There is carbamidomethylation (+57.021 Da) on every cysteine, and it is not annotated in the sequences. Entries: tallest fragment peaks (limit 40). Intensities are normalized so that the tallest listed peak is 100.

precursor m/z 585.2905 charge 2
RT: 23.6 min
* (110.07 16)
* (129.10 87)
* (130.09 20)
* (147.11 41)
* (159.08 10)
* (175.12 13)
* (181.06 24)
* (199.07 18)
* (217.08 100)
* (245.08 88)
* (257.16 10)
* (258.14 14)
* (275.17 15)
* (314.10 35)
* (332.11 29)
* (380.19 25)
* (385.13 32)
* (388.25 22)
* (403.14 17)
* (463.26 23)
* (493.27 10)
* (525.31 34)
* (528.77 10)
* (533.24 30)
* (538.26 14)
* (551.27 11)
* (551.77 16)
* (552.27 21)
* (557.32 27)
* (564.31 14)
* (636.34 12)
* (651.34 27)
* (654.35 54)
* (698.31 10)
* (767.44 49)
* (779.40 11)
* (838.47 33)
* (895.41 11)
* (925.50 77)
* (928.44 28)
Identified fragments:
ion	m/z
y1+	147.11
y2+	275.17
y3+	388.25
y4+	525.31
y5+	654.35
y6+	767.44
y7+	838.47
y8+	925.50
y8++	463.26
b2+	245.08
b3+	332.11
b4+	403.14
b8+	895.41
y1-H2O+	129.10
y1-NH3+	130.09
y2-H2O+	257.16
y2-NH3+	258.14
y5-H2O+	636.34
b3-H2O+	314.10
b4-H2O+	385.13
a2+	217.08
internal SA	159.08
internal IEH	380.19
internal IEHL	493.27
H immonium	110.07
Potential peptides:
1) N(deam)ESAIEHLQK (99%)
Chemical formula: C49H80N14O19 | Monoisotopic mass: 1168.5724 Da | Mass error: -5.1 ppm | Intensity explained: 76% | Bonds covered: 8 of 9 | From protein: Glycerol-3-phosphate dehydrogenase (Fjoh_0762, A5FLX1) | Species: Flavobacterium johnsoniae | Stretches of unproven order: N1-E2

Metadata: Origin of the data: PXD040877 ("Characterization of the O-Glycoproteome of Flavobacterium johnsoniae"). The sample was taken from Flavobacterium johnsoniae UW101. Enzymatic digestion was performed using trypsin. The instrument used was Orbitrap Fusion Lumos.